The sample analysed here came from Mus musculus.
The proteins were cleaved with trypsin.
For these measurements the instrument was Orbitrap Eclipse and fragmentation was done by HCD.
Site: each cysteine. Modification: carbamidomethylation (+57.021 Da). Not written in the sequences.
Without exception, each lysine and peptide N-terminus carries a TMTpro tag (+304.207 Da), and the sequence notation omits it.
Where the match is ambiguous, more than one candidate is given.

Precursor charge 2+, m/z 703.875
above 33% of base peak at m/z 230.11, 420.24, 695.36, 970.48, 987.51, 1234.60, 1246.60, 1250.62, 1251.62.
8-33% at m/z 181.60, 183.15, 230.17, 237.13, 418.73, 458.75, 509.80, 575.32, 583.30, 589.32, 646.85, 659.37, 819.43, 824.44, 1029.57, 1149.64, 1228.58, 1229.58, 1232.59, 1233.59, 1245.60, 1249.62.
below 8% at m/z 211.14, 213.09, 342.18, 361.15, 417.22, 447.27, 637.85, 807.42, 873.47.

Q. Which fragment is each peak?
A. 230.11 = y2, 361.15 = y3, 824.44 = y7, 987.51 = y8, 420.24 = b1, 583.30 = b2, 418.73 = b4^2+, 589.32 = b7^2+, 637.85 = b8^2+, 213.09 = y2-NH3, 807.42 = y7-NH3, 970.48 = y8-NH3, 819.43 = b4-NH3, 458.75 = b5-NH3^2+, 1029.57 = b6-NH3, 695.36 = precursor-NH3^2+, 183.15 = int(PI-CO), 211.14 = int(PI), 342.18 = int(PIM), 417.22 = int(YPR)

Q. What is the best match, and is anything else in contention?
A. DYPRPIMPN
Est. probability: 0.99

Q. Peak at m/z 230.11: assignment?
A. At m/z 230.11: y2, corresponding to the last 2 residues (PN), charge 1+.

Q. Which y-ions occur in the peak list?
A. y2, y3, y7 and y8.

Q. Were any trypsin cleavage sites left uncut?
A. None.